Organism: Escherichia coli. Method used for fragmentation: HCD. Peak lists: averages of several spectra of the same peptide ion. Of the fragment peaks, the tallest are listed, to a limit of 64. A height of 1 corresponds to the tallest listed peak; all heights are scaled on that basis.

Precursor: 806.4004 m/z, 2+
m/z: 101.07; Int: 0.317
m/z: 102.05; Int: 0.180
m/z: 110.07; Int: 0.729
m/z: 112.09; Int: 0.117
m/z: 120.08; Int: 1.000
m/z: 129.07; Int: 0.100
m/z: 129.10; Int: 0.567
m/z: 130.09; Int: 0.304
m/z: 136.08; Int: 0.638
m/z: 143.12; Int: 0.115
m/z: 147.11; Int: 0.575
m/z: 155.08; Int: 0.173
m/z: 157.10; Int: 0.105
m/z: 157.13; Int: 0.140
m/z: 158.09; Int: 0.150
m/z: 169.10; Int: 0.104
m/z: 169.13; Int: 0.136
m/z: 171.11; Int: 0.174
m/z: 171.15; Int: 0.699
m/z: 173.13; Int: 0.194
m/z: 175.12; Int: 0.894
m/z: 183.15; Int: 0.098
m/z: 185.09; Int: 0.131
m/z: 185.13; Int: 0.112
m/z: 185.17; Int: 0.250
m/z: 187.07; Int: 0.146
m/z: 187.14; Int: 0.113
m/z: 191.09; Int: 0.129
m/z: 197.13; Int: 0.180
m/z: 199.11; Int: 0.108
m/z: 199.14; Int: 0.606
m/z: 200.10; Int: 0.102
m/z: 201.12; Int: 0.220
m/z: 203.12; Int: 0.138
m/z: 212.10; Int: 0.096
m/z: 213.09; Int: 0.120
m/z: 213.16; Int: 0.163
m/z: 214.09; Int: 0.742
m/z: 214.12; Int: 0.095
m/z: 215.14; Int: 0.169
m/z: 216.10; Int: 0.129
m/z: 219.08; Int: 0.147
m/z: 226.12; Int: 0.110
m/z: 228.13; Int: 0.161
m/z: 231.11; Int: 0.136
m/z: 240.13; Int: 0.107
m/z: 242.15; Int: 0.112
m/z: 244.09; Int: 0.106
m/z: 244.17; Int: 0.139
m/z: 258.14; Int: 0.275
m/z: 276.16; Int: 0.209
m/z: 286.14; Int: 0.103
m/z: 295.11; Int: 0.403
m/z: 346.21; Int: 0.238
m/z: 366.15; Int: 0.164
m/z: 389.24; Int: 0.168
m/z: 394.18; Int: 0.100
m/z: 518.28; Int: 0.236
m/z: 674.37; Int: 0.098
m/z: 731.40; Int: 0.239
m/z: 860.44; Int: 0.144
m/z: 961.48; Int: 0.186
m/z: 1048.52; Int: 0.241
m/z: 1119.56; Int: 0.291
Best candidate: VVFM[Oxidation]ASTEGGVEIEK
Confidence: confident
Runners-up: none
PTMs: oxidation on M4
Monoisotopic mass: 1610.7862 Da
Matched intensity: 44%
Bonds covered: 12 of 14
Source protein: Succinate--CoA ligase [ADP-forming] subunit beta (sucC, P0A836)
Protein positions: 121-135
Order not shown by the fragments: G10-V11
Peak identities: y1 147.11 | y2 276.16 | y3 389.24 | y4 518.28 | y6 674.37 | y7 731.40 | y8 860.44 | y9 961.48 | y10 1048.52 | y11 1119.56 | b2 199.14 | b3 346.21 | y1-H2O 129.10 | y1-NH3 130.09 | y2-H2O 258.14 | a2 171.15 | internal-GGV 214.12 | internal-EGG 244.09 | internal-GVE 286.14 | internal-FM[Oxidation]A 366.15 | internal-VFM[Oxidation] 394.18 | imm E 102.05 | imm F 120.08